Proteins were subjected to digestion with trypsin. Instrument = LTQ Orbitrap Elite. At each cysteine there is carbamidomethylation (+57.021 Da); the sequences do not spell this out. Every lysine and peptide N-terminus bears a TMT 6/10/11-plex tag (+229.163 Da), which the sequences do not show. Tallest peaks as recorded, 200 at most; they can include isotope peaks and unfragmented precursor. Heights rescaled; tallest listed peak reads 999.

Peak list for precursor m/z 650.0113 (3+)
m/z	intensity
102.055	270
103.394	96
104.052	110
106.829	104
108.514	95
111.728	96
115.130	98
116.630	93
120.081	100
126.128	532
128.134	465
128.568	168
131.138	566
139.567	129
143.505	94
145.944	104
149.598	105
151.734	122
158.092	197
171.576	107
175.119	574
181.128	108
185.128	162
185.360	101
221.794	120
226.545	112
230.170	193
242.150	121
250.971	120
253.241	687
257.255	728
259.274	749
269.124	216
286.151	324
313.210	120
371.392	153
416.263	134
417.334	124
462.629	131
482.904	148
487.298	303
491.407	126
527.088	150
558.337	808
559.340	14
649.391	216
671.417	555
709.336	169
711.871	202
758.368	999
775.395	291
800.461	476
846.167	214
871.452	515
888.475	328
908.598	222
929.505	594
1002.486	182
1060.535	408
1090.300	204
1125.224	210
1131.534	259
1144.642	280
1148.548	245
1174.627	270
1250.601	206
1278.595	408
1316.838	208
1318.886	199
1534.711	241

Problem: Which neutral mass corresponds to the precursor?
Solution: 1947.012 Da, obtained as 3 × (m/z − 1.00728).

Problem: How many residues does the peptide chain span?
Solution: Its length is 14 residues.

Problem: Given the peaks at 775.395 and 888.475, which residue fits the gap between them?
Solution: Difference 113.080, in line with leucine or isoleucine (L/I) (residue mass 113.084).

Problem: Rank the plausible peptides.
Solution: MREELMEELAALQR - firm

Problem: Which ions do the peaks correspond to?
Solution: 175.119 y1, 416.263 y3, 487.298 y4, 558.337 y5, 671.417 y6, 800.461 y7, 929.505 y8, 1060.535 y9, 775.395 b4, 888.475 b5, 1148.548 b7, 158.092 y1-NH3, 286.151 y2-NH3, 758.368 b4-NH3, 871.452 b5-NH3, 1002.486 b6-NH3, 1131.534 b7-NH3, 185.128 LA internal, 242.150 LQ internal, 102.055 Imm-E, 104.052 Imm-M, 230.170 intact tag, 126.128 reporter, 128.134 reporter, 131.138 reporter, 559.340 y5 isotope